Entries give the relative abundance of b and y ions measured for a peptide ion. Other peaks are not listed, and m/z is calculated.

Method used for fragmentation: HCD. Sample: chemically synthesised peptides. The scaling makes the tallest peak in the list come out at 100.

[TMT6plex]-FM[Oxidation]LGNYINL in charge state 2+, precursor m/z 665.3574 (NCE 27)
peak 971.486 / 100 b6
peak 1084.570 / 82 b7
peak 246.145 / 69 y2
peak 808.422 / 66 b5
peak 637.358 / 12 b3
peak 694.380 / 11 b4
peak 524.274 / 9 b2
peak 132.102 / 6 y1
peak 359.229 / 6 y3
peak 1198.613 / 6 b8
peak 377.239 / 2 b1

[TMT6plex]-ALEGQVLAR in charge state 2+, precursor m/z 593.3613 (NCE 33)
peak 175.119 / 100 y1
peak 827.482 / 72 b6
peak 728.414 / 65 b5
peak 643.389 / 51 y6
peak 543.334 / 50 b3
peak 301.207 / 49 b1
peak 885.515 / 43 y8
peak 940.567 / 38 b7
peak 1011.604 / 37 b8
peak 772.431 / 26 y7
peak 414.291 / 25 b2
peak 600.355 / 10 b4
peak 246.156 / 9 y2
peak 359.240 / 7 y3
peak 586.367 / 6 y5
peak 458.309 / 4 y4

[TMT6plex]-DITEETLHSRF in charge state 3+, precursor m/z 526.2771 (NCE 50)
peak 345.197 / 100 b1
peak 458.281 / 49 b2
peak 559.329 / 37 b3
peak 688.371 / 37 b4
peak 546.278 / 29 y4
peak 409.219 / 28 y3
peak 817.414 / 14 b5
peak 273.643 / 12 y4++
peak 659.362 / 10 y5
peak 322.187 / 7 y2
peak 166.086 / 4 y1
peak 760.410 / 3 y6
peak 889.453 / 2 y7
peak 330.185 / 1 y5++

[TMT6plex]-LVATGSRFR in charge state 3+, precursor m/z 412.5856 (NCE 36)
peak 442.323 / 100 b2
peak 343.254 / 78 b1
peak 513.360 / 63 b3
peak 175.119 / 53 y1
peak 447.251 / 38 y8++
peak 322.187 / 24 y2
peak 794.427 / 18 y7
peak 397.717 / 14 y7++
peak 457.785 / 12 b7++
peak 723.390 / 11 y6
peak 622.342 / 9 y5
peak 893.495 / 9 y8
peak 311.675 / 8 y5++
peak 362.198 / 7 y6++
peak 531.319 / 7 b8++
peak 614.407 / 6 b4
peak 671.429 / 5 b5
peak 239.648 / 3 y3++
peak 283.164 / 3 y4++
peak 758.461 / 3 b6
peak 478.288 / 2 y3
peak 565.320 / 2 y4

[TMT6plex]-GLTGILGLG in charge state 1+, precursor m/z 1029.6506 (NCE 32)
peak 671.429 / 100 b5
peak 784.513 / 68 b6
peak 841.534 / 60 b7
peak 558.345 / 59 b4
peak 954.619 / 33 b8
peak 501.323 / 24 b3
peak 400.276 / 21 b2
peak 287.192 / 8 b1
peak 359.229 / 1 y4

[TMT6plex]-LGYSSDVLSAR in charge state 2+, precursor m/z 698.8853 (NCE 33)
peak 545.341 / 100 y5
peak 852.430 / 63 b6
peak 175.119 / 61 y1
peak 343.254 / 52 b1
peak 1054.516 / 29 y10
peak 951.498 / 20 b7
peak 400.276 / 19 b2
peak 563.339 / 16 b3
peak 834.432 / 11 y8
peak 1064.583 / 11 b8
peak 246.156 / 8 y2
peak 333.188 / 8 y3
peak 650.371 / 7 b4
peak 446.272 / 6 y4
peak 1222.652 / 6 b10
peak 747.400 / 5 y7
peak 997.495 / 5 y9
peak 1151.615 / 5 b9
peak 417.719 / 4 y8++
peak 660.367 / 4 y6
peak 737.403 / 4 b5

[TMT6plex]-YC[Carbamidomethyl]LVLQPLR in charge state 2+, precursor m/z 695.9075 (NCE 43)
peak 765.417 / 100 b4
peak 175.119 / 95 y1
peak 666.348 / 87 b3
peak 553.264 / 63 b2
peak 385.256 / 45 y3
peak 878.501 / 44 b5
peak 393.234 / 31 b1
peak 998.582 / 27 y8
peak 1006.559 / 19 b6
peak 725.467 / 12 y6
peak 626.398 / 11 y5
peak 838.551 / 10 y7
peak 513.314 / 7 y4
peak 288.203 / 3 y2

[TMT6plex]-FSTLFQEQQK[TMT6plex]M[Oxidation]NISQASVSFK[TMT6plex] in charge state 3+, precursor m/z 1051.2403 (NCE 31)
peak 1082.604 / 100 y8
peak 610.376 / 66 y3
peak 1035.558 / 53 b13++
peak 376.276 / 43 y1
peak 796.477 / 43 y5
peak 867.514 / 36 y6
peak 848.477 / 35 b10++
peak 377.239 / 34 b1
peak 678.402 / 33 b4
peak 995.572 / 27 y7
peak 523.344 / 26 y2
peak 825.471 / 24 b5
peak 979.016 / 21 b12++
peak 565.318 / 19 b3
peak 464.271 / 18 b2
peak 709.445 / 18 y4
peak 1309.731 / 18 y10
peak 953.529 / 17 b6
peak 1178.622 / 16 b16++
peak 1195.688 / 16 y9
peak 907.516 / 15 y12++
peak 1388.241 / 15 y20++
peak 1237.659 / 14 y17++
peak 1388.723 / 14 b20++
peak 1079.074 / 13 b14++
peak 1164.125 / 12 y16++
peak 1210.631 / 12 b8
peak 971.545 / 10 y13++
peak 921.995 / 9 b11++
peak 1100.096 / 9 y15++
peak 1222.138 / 9 b17++
peak 1294.201 / 8 y18++
peak 1338.689 / 8 b9
peak 1271.672 / 7 b18++
peak 1344.725 / 6 y19++
peak 1456.767 / 6 y11

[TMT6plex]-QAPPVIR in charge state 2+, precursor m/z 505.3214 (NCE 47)
peak 429.266 / 100 b2
peak 175.119 / 58 y1
peak 358.229 / 40 b1
peak 581.377 / 18 y5
peak 526.319 / 10 b3
peak 652.414 / 8 y6
peak 722.440 / 8 b5
peak 288.203 / 7 y2
peak 484.324 / 5 y4

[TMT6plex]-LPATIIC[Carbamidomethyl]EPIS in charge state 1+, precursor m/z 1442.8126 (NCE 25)
peak 1127.633 / 100 b8
peak 838.560 / 50 b6
peak 725.476 / 40 b5
peak 1100.566 / 29 y10
peak 1337.770 / 25 b10
peak 998.591 / 24 b7
peak 343.254 / 19 b1
peak 612.392 / 13 b4
peak 511.344 / 7 b3
peak 1224.686 / 5 b9
peak 316.187 / 3 y3
peak 605.260 / 2 y5
peak 718.344 / 2 y6
peak 440.307 / 1 b2